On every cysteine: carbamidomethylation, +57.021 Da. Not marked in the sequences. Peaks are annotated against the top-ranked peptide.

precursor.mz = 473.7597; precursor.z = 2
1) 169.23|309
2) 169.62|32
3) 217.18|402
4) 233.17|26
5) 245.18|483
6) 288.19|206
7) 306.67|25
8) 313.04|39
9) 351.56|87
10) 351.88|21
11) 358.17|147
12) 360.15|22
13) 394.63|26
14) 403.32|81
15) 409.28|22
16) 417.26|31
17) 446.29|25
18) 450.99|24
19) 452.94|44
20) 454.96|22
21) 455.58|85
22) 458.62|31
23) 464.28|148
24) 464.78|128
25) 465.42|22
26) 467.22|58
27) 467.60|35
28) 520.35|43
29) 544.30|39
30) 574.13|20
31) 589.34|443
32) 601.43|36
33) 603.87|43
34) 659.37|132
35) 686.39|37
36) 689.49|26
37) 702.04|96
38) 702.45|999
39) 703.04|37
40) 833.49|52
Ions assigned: 288.19 = y2, 403.32 = y3, 589.34 = y4, 702.45 = y5, 351.56 = y5^2, 833.49 = y6, 417.26 = y6^2, 245.18 = b2, 358.17 = b3, 544.30 = b4, 659.37 = b5, 217.18 = a2, 464.78 = prec-H2O^2
Match: LMLWDLR [0.65] or LMIWDLR [0.35]
Mass alone cannot separate the I and L versions.
Measured neutral mass: 945.505 Da

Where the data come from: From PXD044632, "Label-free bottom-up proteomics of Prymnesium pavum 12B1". organism=Prymnesium parvum. Recorded for this sample: strain: 12B1; material: lyophilized cell pellet; extract: tryptic peptides (urea/SDS lysate). Digestion enzyme: trypsin. Precursors were fragmented using CID; instrument: Orbitrap Fusion. Fragment tolerance: 0.5 m/z.